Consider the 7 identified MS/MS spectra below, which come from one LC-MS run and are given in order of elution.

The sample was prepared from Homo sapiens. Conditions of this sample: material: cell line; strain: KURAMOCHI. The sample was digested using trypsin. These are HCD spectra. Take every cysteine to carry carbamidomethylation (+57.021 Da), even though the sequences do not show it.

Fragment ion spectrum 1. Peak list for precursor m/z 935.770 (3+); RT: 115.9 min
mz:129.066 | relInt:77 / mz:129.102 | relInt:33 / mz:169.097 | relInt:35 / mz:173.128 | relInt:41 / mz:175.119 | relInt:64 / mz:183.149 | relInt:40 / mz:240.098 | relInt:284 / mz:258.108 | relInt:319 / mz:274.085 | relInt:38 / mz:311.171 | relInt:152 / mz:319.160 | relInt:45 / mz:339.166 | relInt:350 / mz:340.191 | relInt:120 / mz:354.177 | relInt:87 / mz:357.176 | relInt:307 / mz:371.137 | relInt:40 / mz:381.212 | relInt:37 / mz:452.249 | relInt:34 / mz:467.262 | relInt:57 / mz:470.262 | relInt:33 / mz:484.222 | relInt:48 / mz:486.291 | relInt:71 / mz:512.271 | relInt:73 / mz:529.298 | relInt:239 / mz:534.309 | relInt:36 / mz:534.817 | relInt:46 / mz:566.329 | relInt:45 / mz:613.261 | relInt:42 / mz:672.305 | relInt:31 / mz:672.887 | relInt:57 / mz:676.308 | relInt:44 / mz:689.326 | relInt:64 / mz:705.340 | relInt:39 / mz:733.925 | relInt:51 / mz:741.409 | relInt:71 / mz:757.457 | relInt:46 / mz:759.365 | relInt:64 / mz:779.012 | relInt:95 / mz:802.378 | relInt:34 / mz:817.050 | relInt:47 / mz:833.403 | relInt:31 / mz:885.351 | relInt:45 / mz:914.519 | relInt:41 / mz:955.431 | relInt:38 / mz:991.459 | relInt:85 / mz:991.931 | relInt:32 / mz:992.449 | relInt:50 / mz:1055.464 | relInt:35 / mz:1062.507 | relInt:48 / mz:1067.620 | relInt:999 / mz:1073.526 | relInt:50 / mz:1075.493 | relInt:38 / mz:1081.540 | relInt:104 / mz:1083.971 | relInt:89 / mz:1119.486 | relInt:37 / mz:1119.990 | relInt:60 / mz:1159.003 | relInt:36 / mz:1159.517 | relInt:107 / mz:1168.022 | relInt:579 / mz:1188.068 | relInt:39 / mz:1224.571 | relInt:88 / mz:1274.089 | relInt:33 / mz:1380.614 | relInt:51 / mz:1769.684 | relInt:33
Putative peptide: EQVLPAGQIVNCDCSAAGTQGNACRK isolated at M+1 [fairly confident, 90%]
Explained peaks:
1168.022  y22++
339.166  b3-H2O+
258.108  b2+
357.176  b3+
240.098  b2-H2O+
1159.517  y22-NH3++
1083.971  y20++
1224.571  y23++
354.177  PAGQ internal
991.459  y9+
129.066  AG internal
1119.990  y21++ isotope
467.262  PAGQI internal
1380.614  y13+
1062.507  y10+
566.329  PAGQIV internal
885.351  y16++
705.340  y6+
1119.486  y21++
1159.003  y22-H2O++
1055.464  y19++
169.097  PA internal
452.249  b4-H2O+
1274.089  y24++
129.102  y1-H2O+
1769.684  y16+
470.262  b4+
833.403  y7+

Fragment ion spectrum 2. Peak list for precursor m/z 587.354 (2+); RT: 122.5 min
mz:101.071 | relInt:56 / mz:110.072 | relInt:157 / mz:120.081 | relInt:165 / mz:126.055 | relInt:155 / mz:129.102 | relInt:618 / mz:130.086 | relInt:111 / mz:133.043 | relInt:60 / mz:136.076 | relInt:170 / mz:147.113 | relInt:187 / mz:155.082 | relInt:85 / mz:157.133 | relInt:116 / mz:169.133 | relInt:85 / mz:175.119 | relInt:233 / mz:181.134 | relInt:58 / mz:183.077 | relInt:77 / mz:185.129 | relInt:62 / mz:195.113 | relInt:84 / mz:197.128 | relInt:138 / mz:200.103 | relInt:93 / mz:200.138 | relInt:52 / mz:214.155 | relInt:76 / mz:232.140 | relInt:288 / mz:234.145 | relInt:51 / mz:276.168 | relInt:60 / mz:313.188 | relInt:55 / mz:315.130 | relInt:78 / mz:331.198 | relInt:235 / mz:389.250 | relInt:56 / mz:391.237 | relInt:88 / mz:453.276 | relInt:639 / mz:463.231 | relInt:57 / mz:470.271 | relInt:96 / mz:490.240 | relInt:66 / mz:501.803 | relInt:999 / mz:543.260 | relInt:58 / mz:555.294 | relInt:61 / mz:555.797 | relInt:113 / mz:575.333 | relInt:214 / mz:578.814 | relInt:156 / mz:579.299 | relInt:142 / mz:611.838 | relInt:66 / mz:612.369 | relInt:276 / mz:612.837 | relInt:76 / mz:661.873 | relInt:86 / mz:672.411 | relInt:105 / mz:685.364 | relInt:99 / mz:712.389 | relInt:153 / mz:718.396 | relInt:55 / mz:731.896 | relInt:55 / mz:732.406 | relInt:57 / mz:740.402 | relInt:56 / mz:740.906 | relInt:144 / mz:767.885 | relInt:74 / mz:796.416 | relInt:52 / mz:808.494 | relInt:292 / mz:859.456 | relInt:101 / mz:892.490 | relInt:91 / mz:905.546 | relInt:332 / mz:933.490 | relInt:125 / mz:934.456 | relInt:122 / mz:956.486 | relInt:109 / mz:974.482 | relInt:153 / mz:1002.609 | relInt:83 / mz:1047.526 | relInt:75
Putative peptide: [+43.0058]-KPPPVPALPSK [confident, 99%]
Explained peaks:
501.803  y10++
453.276  y9++
129.102  y1-H2O+
905.546  y9+
808.494  y8+
612.369  y6+
331.198  y3+
147.113  y1+
130.086  y1-NH3+
313.188  y3-H2O+
234.145  y2+

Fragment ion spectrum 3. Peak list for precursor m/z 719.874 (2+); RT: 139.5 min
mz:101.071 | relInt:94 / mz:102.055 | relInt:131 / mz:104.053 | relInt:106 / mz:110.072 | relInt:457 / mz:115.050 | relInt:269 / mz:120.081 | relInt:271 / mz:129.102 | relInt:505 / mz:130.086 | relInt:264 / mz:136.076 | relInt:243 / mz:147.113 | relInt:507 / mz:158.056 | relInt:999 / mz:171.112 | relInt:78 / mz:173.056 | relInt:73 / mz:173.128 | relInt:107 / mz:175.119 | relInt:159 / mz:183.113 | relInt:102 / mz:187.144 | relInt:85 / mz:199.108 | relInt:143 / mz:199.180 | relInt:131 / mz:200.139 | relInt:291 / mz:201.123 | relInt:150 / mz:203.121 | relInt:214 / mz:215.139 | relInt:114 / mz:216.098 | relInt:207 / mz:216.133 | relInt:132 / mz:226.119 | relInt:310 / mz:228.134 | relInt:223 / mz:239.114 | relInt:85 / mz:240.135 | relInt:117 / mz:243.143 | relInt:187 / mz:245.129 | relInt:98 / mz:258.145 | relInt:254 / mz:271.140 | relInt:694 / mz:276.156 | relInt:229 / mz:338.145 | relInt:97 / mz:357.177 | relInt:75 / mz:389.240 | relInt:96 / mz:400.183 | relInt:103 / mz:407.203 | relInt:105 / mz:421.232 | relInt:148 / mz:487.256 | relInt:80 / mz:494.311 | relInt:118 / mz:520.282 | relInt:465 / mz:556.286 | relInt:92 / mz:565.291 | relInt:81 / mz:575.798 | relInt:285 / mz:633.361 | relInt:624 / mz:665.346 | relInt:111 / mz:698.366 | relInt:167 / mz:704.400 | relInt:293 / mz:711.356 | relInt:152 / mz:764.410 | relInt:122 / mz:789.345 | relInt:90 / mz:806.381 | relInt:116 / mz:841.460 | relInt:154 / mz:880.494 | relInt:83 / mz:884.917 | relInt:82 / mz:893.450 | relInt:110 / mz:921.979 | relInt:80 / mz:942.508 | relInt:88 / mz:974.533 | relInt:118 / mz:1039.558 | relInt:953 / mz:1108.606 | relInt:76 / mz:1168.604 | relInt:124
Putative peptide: [+43.0058]-NIEPTHAPFIEK [confident, 99%]
Explained peaks:
158.056  b1+
1039.558  y9+
271.140  b2+
633.361  y5+
147.113  y1+
129.102  y1-H2O+
520.282  y9++
110.072  immonium H
704.400  y6+
575.798  y10-H2O++
120.081  immonium F
130.086  y1-NH3+
258.145  y2-H2O+
276.156  y2+
243.143  a2+
841.460  y7+
711.356  precursor-NH3++
421.232  y7++
199.108  PT internal
102.055  immonium E
1168.604  y10+
806.381  b7+
407.203  PTHA internal
400.183  b3+
245.129  PF internal
389.240  y3+
942.508  y8+
239.114  TH internal
487.256  PFIE internal
171.112  PT-CO internal

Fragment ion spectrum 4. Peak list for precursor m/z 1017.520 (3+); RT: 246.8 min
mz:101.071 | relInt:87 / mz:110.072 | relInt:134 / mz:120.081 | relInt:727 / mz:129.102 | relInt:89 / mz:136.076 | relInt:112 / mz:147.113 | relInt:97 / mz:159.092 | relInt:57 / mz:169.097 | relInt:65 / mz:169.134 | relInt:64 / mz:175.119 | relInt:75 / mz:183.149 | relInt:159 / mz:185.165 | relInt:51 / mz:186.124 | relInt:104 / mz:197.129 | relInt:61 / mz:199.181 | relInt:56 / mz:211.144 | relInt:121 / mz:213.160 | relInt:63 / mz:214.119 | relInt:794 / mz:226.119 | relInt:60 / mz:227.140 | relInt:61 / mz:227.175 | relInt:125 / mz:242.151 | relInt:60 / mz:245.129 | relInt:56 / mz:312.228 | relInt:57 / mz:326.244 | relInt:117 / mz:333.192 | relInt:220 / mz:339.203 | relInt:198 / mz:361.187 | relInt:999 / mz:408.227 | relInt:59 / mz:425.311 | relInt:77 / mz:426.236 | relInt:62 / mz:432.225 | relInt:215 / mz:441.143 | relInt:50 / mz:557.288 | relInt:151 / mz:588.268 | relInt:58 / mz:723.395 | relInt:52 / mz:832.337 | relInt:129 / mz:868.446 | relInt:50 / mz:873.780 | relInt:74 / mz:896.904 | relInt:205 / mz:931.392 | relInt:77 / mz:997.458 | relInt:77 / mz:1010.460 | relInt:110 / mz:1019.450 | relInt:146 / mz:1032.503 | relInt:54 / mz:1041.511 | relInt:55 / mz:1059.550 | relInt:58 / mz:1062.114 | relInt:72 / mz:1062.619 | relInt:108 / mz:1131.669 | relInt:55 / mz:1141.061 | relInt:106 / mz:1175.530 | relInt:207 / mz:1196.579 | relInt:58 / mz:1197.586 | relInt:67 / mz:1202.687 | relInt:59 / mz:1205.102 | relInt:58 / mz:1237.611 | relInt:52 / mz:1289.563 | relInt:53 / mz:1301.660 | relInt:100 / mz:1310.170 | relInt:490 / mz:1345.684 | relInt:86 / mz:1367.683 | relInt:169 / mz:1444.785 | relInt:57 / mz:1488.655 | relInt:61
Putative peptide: [+43.0058]-GLFAPLQSIQTLHLAQNPFVCDCHLK [fairly confident, 90%]
Explained peaks:
361.187  b3+
214.119  b2+
120.081  immonium F
1310.170  y22++
333.192  a3+
432.225  b4+
1175.530  y9+
339.203  PLQ internal
183.149  PL-CO internal
557.288  y4+
110.072  immonium H
832.337  y6+
211.144  PL internal
1141.061  y19++
186.124  a2+
1301.660  y22-NH3++
147.113  y1+
129.102  y1-H2O+
101.071  immonium Q
1345.684  y23++
169.097  AP internal
426.236  PLQS internal
1488.655  y12+
242.151  LQ internal
1196.579  y20-NH3++
1205.102  y20++
588.268  y9++
245.129  PF internal
1032.503  y17-NH3++
1289.563  y10+

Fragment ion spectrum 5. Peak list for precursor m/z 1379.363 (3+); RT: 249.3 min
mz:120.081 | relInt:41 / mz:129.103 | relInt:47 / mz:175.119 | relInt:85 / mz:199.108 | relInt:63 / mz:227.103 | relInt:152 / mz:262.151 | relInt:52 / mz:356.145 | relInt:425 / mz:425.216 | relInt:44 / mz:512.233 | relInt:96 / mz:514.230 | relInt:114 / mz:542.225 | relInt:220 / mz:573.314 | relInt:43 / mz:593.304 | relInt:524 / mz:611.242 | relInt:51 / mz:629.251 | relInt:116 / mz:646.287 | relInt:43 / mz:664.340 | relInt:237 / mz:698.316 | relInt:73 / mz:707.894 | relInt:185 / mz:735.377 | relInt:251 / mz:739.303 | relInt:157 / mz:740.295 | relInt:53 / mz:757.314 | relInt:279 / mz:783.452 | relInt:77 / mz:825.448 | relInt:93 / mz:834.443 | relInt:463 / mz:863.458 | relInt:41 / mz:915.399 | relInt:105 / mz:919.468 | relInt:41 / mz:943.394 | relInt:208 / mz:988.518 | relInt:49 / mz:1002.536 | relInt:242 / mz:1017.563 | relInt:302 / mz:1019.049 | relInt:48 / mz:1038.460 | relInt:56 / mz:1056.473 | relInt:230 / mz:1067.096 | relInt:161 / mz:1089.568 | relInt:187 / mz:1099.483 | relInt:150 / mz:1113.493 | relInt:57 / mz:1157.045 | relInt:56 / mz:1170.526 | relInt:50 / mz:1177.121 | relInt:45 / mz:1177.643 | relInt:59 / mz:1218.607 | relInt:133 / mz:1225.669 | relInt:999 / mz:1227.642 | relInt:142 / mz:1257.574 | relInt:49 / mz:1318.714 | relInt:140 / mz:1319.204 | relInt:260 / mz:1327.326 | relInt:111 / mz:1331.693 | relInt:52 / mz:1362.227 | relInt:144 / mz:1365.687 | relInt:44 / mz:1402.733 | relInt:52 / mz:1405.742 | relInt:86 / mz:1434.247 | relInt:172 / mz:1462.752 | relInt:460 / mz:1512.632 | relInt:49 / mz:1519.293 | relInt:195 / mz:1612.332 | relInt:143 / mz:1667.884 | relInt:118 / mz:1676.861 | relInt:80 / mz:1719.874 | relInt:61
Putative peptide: [+43.0058]-LPEEWSQWLGGSSWPGYVRPLPPAAIESPAVAAPAYSR [confident, 99%]
Explained peaks:
1225.669  y24++
593.304  y5+
834.443  y8+
1462.752  y29++
356.145  PEE internal
1017.563  y20++
757.314  PEEWSQ internal
735.377  y7+
1002.536  y10+
664.340  y6+
542.225  PEEW internal
1519.293  y30++
1089.568  y11+
1434.247  y28++
1067.096  y21++
227.103  PE internal
1099.483  b8+
1362.227  y26++
1612.332  y31++
1318.714  y25++
1218.607  y12+
1667.884  y17+
1327.326  y37+++
512.233  b4+
825.448  y17-H2O++
1405.742  y27++
175.119  y1+
698.316  b5+
199.108  PE-CO internal
1719.874  y33++
262.151  y2+
1331.693  y13+
1402.733  y14+
129.103  a1+
1177.121  y23++
425.216  y3+
573.314  PGYVR internal

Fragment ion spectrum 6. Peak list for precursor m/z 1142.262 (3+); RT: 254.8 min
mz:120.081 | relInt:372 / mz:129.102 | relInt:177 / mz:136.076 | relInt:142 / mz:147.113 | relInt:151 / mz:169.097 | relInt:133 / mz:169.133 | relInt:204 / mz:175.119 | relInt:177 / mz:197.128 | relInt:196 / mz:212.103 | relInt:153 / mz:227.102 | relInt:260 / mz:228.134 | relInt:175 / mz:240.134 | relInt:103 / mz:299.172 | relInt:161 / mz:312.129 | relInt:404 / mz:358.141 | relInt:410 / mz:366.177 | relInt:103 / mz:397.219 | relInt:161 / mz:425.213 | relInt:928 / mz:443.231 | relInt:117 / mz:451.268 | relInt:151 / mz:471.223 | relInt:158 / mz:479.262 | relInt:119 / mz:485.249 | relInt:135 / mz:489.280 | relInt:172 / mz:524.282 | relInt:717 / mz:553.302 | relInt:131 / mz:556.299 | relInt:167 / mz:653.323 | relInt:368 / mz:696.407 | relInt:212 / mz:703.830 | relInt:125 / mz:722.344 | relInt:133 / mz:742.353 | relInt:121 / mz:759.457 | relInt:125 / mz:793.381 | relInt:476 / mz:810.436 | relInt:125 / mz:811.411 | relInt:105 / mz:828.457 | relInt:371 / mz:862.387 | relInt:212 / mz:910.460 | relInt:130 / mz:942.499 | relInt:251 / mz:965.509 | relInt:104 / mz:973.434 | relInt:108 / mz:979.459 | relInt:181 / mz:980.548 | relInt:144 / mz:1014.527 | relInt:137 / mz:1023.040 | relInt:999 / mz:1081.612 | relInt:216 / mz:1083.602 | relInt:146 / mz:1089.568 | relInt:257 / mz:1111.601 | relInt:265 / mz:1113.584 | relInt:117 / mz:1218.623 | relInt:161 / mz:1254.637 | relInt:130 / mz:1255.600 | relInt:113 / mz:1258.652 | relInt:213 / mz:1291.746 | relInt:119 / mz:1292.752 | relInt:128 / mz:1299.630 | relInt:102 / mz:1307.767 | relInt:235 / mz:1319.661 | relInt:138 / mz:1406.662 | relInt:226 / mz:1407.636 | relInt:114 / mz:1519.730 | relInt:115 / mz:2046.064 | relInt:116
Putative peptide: [+43.0058]-GPNLVESAVPEMIPPTLFGLTEFNPEIQVSR [fairly confident, 90%]
Explained peaks:
1023.040  y18++
425.213  b4+
524.282  b5+
793.381  b8-H2O+
358.141  PEM internal
312.129  b3+
120.081  immonium F
828.457  y7+
653.323  b6+
227.102  PE internal
1089.568  y9+
942.499  y8+
169.133  VP-CO internal
197.128  VP internal
175.119  y1+
228.134  NL internal
489.280  y4+
1218.623  y10+
397.219  a4+
212.103  PN internal
1319.661  y11+
1014.527  y18-NH3++
722.344  b7-H2O+
553.302  PNLVE internal
910.460  b9+
810.436  y7-H2O+
965.509  y17-H2O++

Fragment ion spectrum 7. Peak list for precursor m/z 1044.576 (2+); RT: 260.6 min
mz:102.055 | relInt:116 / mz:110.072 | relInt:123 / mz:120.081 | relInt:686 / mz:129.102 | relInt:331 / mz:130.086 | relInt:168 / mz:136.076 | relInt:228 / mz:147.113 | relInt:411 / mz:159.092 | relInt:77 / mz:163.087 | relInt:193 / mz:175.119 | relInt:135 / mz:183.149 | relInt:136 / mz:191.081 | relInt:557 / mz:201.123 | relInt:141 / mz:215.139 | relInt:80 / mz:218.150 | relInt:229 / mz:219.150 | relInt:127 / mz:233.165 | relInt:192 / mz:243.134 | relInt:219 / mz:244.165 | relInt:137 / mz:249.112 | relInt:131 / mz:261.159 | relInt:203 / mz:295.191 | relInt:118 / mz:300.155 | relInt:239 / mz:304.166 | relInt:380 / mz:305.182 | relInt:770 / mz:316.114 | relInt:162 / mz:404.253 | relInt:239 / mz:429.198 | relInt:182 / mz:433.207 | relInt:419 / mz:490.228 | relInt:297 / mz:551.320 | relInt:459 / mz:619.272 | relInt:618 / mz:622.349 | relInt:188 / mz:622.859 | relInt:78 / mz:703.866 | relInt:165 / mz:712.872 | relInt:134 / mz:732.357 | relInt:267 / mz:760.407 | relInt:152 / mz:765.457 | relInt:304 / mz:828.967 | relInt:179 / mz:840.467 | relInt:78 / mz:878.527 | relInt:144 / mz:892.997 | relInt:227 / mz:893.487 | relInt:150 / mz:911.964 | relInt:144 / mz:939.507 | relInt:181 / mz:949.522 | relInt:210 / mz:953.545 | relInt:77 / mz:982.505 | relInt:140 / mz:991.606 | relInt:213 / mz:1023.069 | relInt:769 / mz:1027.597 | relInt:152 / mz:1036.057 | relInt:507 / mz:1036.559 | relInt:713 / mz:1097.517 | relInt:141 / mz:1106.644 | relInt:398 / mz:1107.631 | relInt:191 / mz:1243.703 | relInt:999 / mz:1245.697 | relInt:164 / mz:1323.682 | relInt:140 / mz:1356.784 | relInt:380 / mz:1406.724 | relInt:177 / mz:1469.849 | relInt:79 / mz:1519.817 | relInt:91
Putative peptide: [+43.0058]-FLEGELIHDLLTIFVSAK [confident, 99%]
Explained peaks:
1243.703  y11+
305.182  y3+
1036.559  precursor-NH3++ isotope
120.081  immonium F
619.272  b5+
191.081  b1+
1036.057  precursor-NH3++
551.320  y5+
433.207  b3+
147.113  y1+
1106.644  y10+
304.166  b2+
1356.784  y12+
129.102  y1-H2O+
765.457  y7+
490.228  b4+
732.357  b6+
404.253  y4+
300.155  LEG internal
218.150  y2+
892.997  y16++
243.134  LE internal
991.606  y9+
949.522  y17++
261.159  IF internal
163.087  a1+
233.165  IF-CO internal
622.349  y11++
429.198  LEGE internal
1406.724  b12-H2O+
130.086  y1-NH3+
703.866  b12-H2O++
316.114  EGE internal
760.407  b13-H2O++
878.527  y8+
201.123  y2-NH3+
1097.517  b9+
982.505  b8+
1323.682  b11+
712.872  b12++
110.072  immonium H
102.055  immonium E
1519.817  b13-H2O+
215.139  LT internal
1469.849  y13+